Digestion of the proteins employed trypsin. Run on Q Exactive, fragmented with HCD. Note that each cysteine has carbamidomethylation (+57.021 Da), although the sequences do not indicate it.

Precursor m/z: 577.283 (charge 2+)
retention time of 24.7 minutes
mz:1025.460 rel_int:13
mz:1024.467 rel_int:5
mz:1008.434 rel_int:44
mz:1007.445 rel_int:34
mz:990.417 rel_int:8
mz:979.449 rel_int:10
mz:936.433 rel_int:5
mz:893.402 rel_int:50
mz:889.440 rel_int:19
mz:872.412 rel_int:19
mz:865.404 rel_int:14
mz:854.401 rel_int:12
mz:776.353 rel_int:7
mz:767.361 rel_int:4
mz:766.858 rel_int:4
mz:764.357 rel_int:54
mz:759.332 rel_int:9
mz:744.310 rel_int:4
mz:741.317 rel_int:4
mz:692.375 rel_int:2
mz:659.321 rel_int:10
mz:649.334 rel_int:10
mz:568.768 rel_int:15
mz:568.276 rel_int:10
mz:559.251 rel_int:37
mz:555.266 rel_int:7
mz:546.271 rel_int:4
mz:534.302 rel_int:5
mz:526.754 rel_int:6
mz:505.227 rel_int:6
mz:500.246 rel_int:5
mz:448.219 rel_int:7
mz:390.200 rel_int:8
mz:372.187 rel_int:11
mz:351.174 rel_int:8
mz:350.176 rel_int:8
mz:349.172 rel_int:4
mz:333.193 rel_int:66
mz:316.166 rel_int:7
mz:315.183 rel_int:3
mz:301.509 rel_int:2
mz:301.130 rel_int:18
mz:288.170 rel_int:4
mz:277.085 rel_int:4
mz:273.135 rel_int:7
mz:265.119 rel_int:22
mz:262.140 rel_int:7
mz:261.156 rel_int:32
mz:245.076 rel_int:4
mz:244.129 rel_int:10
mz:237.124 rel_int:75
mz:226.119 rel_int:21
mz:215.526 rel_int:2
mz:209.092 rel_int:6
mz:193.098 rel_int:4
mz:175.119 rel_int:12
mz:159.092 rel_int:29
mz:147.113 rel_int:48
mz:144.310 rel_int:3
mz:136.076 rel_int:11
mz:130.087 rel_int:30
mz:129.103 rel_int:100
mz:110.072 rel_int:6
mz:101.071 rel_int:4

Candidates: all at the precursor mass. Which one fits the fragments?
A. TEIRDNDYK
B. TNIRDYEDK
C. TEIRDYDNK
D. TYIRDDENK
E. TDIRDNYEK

TYIRDDENK (D).

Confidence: high, 90%
What each peak is: {"129.103": "y1-H2O", "237.124": "a2", "764.357": "b6", "893.402": "b7", "147.113": "y1", "1007.445": "b8", "261.156": "y2", "130.087": "y1-NH3", "265.119": "b2", "872.412": "y7-NH3", "889.440": "y7", "568.768": "parent-NH3++", "865.404": "a7", "372.187": "y3-H2O", "136.076": "imm Y", "244.129": "y2-NH3", "979.449": "a8", "568.276": "parent-H2O++", "649.334": "b5", "759.332": "y6-NH3", "990.417": "b8-NH3", "390.200": "y3", "776.353": "y6", "316.166": "b5-H2O++", "505.227": "y4", "526.754": "y8++", "534.302": "b4", "500.246": "internal IRDD", "245.076": "internal DE"}